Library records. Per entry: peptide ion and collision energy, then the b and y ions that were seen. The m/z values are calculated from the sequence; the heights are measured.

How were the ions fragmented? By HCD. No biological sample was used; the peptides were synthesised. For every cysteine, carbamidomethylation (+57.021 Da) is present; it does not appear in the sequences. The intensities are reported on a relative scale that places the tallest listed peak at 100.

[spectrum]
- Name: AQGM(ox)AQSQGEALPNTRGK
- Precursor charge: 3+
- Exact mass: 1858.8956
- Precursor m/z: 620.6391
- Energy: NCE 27
mz	Abundance	Ion
147.113	5	y1
200.103	23	b2
204.134	3	y2
257.124	7	b3
336.693	19	y6++
393.235	6	y7++
404.160	7	b4
629.331	15	y12++
672.379	62	y6
693.360	8	y13++
728.879	20	y14++
785.463	5	y7
802.396	10	y15++
818.346	3	b8
830.907	100	y16++
856.500	4	y8
1004.410	5	b10
1042.564	4	y10
1075.447	7	b11
1257.655	3	y12

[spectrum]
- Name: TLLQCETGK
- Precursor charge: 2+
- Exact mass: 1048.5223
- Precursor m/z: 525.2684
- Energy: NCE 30
mz	Abundance	Ion
147.113	7	y1
204.134	5	y2
215.139	51	b2
305.182	7	y3
328.223	10	b3
361.661	2	y6++
418.203	15	y7++
434.225	4	y4
474.745	3	y8++
594.255	29	y5
722.314	36	y6
745.355	1	b6
835.398	100	y7
846.403	1	b7
948.482	3	y8

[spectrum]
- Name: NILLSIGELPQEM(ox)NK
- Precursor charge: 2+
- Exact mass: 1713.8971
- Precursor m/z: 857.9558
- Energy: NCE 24
mz	Abundance	Ion
147.113	1	y1
228.134	35	b2
261.156	4	y2
341.218	67	b3
408.191	6	y3
454.302	26	b4
531.250	1	y9++
537.234	6	y4
541.334	15	b5
587.792	2	y10++
631.308	3	y11++
654.419	6	b6
665.292	2	y5
687.850	4	y12++
711.440	4	b7
744.392	10	y13++
762.345	93	y6
800.934	1	y14++
840.483	11	b8
875.429	23	y7
953.567	10	b9
1004.472	17	y8
1050.619	1	b10
1061.493	100	y9
1174.577	23	y10
1178.678	1	b11
1261.609	55	y11
1307.721	1	b12
1374.693	23	y12
1454.756	1	b13
1487.777	8	y13

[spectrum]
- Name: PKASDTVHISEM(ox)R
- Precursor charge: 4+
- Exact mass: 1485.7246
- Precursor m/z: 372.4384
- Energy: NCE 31
mz	Abundance	Ion
175.119	52	y1
226.155	38	b2
250.129	16	b5++
279.480	6	b8+++
297.192	14	b3
322.154	24	y2
326.160	5	y5++
384.224	14	b4
394.690	63	y6++
418.717	56	b8++
444.224	17	y7++
451.197	17	y3
494.748	9	y8++
499.251	14	b5
518.775	6	b10++
538.229	100	y4
552.261	6	y9++
583.296	12	b11++
600.299	22	b6
651.313	39	y5
699.367	49	b7
788.372	8	y6

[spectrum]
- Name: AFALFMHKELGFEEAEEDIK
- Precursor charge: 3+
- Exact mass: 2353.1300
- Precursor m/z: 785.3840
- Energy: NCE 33
mz	Abundance	Ion
147.113	52	y1
219.113	100	b2
260.197	48	y2
290.150	87	b3
375.224	11	y3
403.234	16	b4
504.266	10	y4
550.302	12	b5
633.309	17	y5
704.346	26	y6
768.875	11	y13++
833.389	31	y7
837.404	30	y14++
902.925	11	y15++
962.431	34	y8
976.459	29	y16++
1033.001	27	y17++
1068.520	25	y18++
1166.521	32	y10
1279.605	21	y11
1408.648	17	y12

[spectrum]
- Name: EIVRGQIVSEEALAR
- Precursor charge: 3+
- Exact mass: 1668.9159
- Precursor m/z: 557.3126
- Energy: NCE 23
mz	Abundance	Ion
175.119	4	y1
215.642	1	y4++
243.134	5	b2
246.156	12	y2
280.164	1	y5++
342.195	9	b6++
344.685	3	y6++
359.240	16	y3
388.201	20	y7++
398.737	21	b7++
430.277	30	y4
437.735	11	y8++
448.272	14	b8++
491.788	7	b9++
494.277	1	y9++
498.303	1	b4
556.309	2	b10++
558.306	15	y10++
559.320	37	y5
620.830	4	b11++
656.349	2	b12++
664.868	3	y12++
683.383	15	b6
688.362	21	y6
712.891	1	b13++
714.402	17	y13++
770.944	1	y14++
775.394	100	y7
796.468	35	b7
874.463	14	y8
895.536	11	b8
982.568	2	b9
987.547	1	y9
1111.611	1	b10
1311.690	1	b12

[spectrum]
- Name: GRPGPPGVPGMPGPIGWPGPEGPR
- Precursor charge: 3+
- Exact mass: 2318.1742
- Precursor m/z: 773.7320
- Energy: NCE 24
mz	Abundance	Ion
175.119	1	y1
214.130	3	b2
272.172	1	y2
329.193	2	y3
355.185	18	y7++
359.703	3	b8++
408.230	1	b9++
436.741	4	b10++
448.225	4	y8++
502.261	14	b11++
550.787	4	b12++
555.289	2	y5
579.298	7	b13++
581.804	16	y11++
610.315	1	y12++
612.310	5	y6
619.331	1	b7
627.824	3	b14++
658.841	100	y13++
684.366	13	b15++
709.363	73	y7
712.877	12	b16++
718.399	18	b8
724.361	3	y14++
801.398	19	y16++
805.917	37	b17++
854.443	3	b18++
872.474	4	b10
895.442	10	y8
952.464	24	y9
1003.514	60	b11
1053.533	1	y22++
1065.548	3	y10
1157.588	10	b13
1162.600	6	y11
1219.622	5	y12
1316.675	13	y13
1367.725	1	b15
1424.747	3	b16
1610.826	5	b17

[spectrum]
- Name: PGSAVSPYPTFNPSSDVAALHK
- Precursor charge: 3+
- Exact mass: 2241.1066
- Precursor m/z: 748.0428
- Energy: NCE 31
mz	Abundance	Ion
147.113	6	y1
155.081	5	b2
242.114	6	b3
284.172	22	y2
313.151	6	b4
319.703	1	y6++
397.256	8	y3
412.219	7	b5
420.732	1	y8++
464.248	2	y9++
468.293	10	y4
499.251	7	b6
512.775	89	y10++
539.330	14	y5
638.398	11	y6
742.381	3	y14++
753.425	7	y7
759.367	9	b8
840.457	15	y8
856.420	4	b9
927.489	25	y9
957.468	2	b10
1024.542	100	y10
1104.536	2	b11
1218.579	10	b12

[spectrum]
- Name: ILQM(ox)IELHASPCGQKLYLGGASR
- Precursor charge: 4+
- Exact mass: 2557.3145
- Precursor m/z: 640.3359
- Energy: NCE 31
mz	Abundance	Ion
175.119	41	y1
227.175	81	b2
355.234	12	b3
390.210	15	y4
447.231	83	y5
482.782	12	y9++
502.269	12	b4
533.292	10	b9++
560.315	57	y6
567.955	31	y16+++
605.649	15	y17+++
648.663	14	y18+++
686.358	47	y19+++
703.864	87	y13++
723.378	100	y7
735.370	71	y20+++
747.380	58	y14++
766.398	20	b21+++
778.056	88	y21+++
782.899	51	y15++
815.751	59	y22+++
836.462	51	y8
851.428	55	y16++